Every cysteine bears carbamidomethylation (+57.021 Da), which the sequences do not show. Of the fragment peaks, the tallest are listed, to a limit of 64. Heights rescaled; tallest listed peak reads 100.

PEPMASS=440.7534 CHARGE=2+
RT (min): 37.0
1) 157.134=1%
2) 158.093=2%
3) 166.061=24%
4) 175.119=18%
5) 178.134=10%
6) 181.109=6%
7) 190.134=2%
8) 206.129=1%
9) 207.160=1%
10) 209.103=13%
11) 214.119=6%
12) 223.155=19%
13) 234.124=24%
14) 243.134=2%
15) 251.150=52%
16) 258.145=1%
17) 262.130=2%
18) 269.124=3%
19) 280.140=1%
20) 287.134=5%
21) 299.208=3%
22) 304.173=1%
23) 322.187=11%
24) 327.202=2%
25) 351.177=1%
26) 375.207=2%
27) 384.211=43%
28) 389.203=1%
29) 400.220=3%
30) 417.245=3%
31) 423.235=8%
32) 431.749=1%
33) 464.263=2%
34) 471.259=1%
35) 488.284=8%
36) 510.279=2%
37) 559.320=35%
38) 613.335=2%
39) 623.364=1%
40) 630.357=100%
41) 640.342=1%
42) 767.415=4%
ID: LHAAAIER
Confidence in the match: secure, 99%
Modifications: none
Calculated mass: 879.4926 Da
Mass error: -0.5 ppm
Explained intensity: 79%
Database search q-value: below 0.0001
From protein: Co-chaperone DjlA N-terminal domain-containing protein (SPO0452, Q5LW90)
Location: 125-132
Species: Ruegeria pomeroyi
Precursor neutral mass: 879.492 Da
Residues whose order the peaks leave open: I6-E7
Fragment matches:
  630.357 y(6)
  251.150 b(2)
  384.211 y(7)^2
  559.320 y(5)
  223.155 a(2)
  175.119 y(1)
  209.103 internal-HA
  322.187 b(3)
  488.284 y(4)
  181.109 internal-HA-CO
  214.119 internal-AAA
  287.134 y(2)-NH3
  767.415 y(7)
  400.220 y(3)-NH3
  417.245 y(3)
  158.093 y(1)-NH3
  464.263 b(5)
  327.202 internal-AAAI
  613.335 y(6)-NH3
  243.134 internal-IE
  280.140 internal-HAA
  351.177 internal-HAAA
  471.259 y(4)-NH3
  431.749 precursor-H2O^2

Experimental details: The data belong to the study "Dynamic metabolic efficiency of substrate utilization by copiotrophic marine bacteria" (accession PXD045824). Species in the dataset: Alteromonas macleodii and Ruegeria pomeroyi DSS-3. Sample conditions: strain: DSS-3; material: cells; medium: acetate. Digestion of the proteins employed trypsin. Measurements were performed with Orbitrap Fusion as the instrument.